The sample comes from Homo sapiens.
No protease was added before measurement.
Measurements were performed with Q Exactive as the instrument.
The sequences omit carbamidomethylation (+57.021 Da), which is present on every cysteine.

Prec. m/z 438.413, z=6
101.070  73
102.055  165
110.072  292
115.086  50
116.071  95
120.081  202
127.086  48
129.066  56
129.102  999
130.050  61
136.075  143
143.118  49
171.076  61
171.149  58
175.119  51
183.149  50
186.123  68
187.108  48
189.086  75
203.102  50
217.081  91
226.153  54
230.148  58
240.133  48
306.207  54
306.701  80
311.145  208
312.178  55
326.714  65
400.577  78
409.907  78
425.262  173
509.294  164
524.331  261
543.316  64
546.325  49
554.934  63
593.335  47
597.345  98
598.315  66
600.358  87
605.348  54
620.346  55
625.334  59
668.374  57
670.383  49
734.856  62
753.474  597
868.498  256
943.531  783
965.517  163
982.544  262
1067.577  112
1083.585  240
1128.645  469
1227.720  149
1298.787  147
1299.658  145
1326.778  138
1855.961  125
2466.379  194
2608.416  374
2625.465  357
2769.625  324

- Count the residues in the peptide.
  23 amino acid residues.

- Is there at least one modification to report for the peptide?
  No, none.

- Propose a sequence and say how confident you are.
  TTTRRIVDGKVVSETNDTKVLRH
How sure: firm

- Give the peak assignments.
  312.178 is y2 | 425.262 is y3 | 524.331 is y4 | 326.714 is y5^2+ | 753.474 is y6 | 868.498 is y7 | 982.544 is y8 | 1083.585 is y9 | 1299.658 is y11 | 203.102 is b2 | 943.531 is b8 | 1128.645 is b10 | 1227.720 is b11 | 409.907 is b11^3+ | 1326.778 is b12 | 965.517 is y8-NH3 | 598.315 is y10-NH3^2+ | 605.348 is b11-H2O^2+ | 1855.961 is b17-NH3 | 1298.787 is a12 | 186.123 is int GK | 187.108 is int VS | 189.086 is int SE-CO | 217.081 is int SE | 230.148 is int TK | 102.055 is immonium E | 110.072 is immonium H

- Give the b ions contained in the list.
  b2, b8, b10, b11 and b12.

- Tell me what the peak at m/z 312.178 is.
  At m/z 312.178: y2, corresponding to the last 2 residues (RH), charge 1+.

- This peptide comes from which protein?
  Keratin, type I cytoskeletal 18 (KRT18, P05783), residues 408 to 430.